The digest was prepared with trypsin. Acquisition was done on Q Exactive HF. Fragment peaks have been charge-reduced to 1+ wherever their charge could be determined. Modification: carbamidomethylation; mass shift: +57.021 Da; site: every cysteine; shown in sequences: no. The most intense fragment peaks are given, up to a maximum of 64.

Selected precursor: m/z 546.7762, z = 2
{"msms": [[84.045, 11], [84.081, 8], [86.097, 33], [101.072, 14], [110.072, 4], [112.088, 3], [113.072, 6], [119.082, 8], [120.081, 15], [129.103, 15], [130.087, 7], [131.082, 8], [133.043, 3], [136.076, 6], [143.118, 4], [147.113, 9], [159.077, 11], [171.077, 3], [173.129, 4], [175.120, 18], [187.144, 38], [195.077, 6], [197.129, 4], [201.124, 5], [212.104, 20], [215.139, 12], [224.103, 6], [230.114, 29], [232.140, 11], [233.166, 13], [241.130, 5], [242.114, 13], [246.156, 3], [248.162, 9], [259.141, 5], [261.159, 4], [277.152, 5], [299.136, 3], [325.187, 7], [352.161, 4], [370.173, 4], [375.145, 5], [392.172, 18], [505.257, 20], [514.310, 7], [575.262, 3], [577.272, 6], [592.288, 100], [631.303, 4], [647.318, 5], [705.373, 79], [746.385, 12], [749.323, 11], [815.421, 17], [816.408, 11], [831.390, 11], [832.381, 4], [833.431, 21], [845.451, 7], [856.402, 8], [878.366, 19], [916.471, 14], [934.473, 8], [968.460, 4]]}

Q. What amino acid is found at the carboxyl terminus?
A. Arginine, R.

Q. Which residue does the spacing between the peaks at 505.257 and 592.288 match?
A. The gap comes to 87.031. The residue that fits is serine (S), residue mass 87.032.

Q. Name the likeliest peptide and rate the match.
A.
1) ASTQLSLCGR (prob. 99%)

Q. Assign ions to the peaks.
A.
175.12 y1 +R
232.14 y2 +G
392.17 y3 +C
505.26 y4 +L
592.29 y5 +S
705.37 y6 +L
833.43 y7 +Q
934.47 y8 +T
159.08 b2 +AS
375.15 y3-NH3
575.26 y5-NH3
815.42 y7-H2O
816.41 y7-NH3
916.47 y8-H2O
242.11 b3-H2O
370.17 b4-H2O
131.08 a2
173.13 int. LS-CO
201.12 int. LS
212.10 int. TQ-H2O
230.11 int. TQ
84.05 imm. Q-NH3
86.10 imm. L/I
101.07 imm. Q
112.09 imm. R-NH3
133.04 imm. C(cam)

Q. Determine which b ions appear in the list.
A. b2.

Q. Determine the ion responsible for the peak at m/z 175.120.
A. That peak, m/z 175.120, is y1: the last residue (R), charge 1+.

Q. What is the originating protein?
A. Suppressor of anucleate metulae protein B (SMACR_06115, A0A8S9A2U7), residues 428 to 437.